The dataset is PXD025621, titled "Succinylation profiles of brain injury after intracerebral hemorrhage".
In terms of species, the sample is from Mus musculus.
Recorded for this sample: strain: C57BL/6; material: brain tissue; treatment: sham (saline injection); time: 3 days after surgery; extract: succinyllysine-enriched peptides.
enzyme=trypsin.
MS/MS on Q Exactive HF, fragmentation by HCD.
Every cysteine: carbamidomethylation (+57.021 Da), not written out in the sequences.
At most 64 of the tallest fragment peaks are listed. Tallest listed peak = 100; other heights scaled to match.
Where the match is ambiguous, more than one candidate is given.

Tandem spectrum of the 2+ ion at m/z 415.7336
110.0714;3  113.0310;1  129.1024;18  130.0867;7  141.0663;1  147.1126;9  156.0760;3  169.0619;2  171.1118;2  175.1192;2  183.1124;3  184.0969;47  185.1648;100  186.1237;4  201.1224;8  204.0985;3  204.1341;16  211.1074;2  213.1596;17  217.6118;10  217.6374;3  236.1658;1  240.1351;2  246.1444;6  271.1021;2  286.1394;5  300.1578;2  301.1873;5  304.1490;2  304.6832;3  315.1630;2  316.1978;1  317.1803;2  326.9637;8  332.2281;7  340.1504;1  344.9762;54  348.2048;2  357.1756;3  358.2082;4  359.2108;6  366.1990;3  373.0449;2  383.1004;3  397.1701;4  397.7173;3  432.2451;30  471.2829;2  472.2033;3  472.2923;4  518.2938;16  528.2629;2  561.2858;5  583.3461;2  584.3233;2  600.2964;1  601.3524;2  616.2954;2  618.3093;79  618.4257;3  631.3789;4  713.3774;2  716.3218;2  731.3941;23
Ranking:
#1 VLGEK[+100.0160]GK (99%)
Molecular formula: C36H63N9O13; Calculated monoisotopic mass: 829.4545 Da; Matched intensity: 57%; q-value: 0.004; From protein: Pyruvate kinase PKM (Pkm, P52480); Neutral mass: 829.453 Da
Ions assigned:
110.0714;3(n/a)  113.0310;1(n/a)  129.1024;18(y_1-H2O)  130.0867;7(y_1-NH3)  141.0663;1(n/a)  147.1126;9(y_1)  156.0760;3(n/a)  169.0619;2(n/a)  171.1118;2(internal LG)  175.1192;2(n/a)  183.1124;3(n/a)  184.0969;47(n/a)  185.1648;100(a_2)  186.1237;4(y_2-H2O)  201.1224;8(n/a)  204.0985;3(n/a)  204.1341;16(y_2)  211.1074;2(n/a)  213.1596;17(b_2)  217.6118;10(n/a)  217.6374;3(n/a)  236.1658;1(n/a)  240.1351;2(n/a)  246.1444;6(n/a)  271.1021;2(n/a)  286.1394;5(internal K[+100.0160]G)  300.1578;2(internal LGE)  301.1873;5(n/a)  304.1490;2(n/a)  304.6832;3(n/a)  315.1630;2(n/a)  316.1978;1(n/a)  317.1803;2(n/a)  326.9637;8(n/a)  332.2281;7(n/a)  340.1504;1(n/a)  344.9762;54(n/a)  348.2048;2(n/a)  357.1756;3(n/a)  358.2082;4(n/a)  359.2108;6(n/a)  366.1990;3(y_6^2+)  373.0449;2(n/a)  383.1004;3(n/a)  397.1701;4(n/a)  397.7173;3(n/a)  432.2451;30(y_3)  471.2829;2(n/a)  472.2033;3(internal GEK[+100.0160]G)  472.2923;4(n/a)  518.2938;16(n/a)  528.2629;2(internal LGEK[+100.0160])  561.2858;5(y_4)  583.3461;2(n/a)  584.3233;2(n/a)  600.2964;1(y_5-H2O)  601.3524;2(n/a)  616.2954;2(n/a)  618.3093;79(y_5)  618.4257;3(n/a)  631.3789;4(n/a)  713.3774;2(y_6-H2O)  716.3218;2(n/a)  731.3941;23(y_6)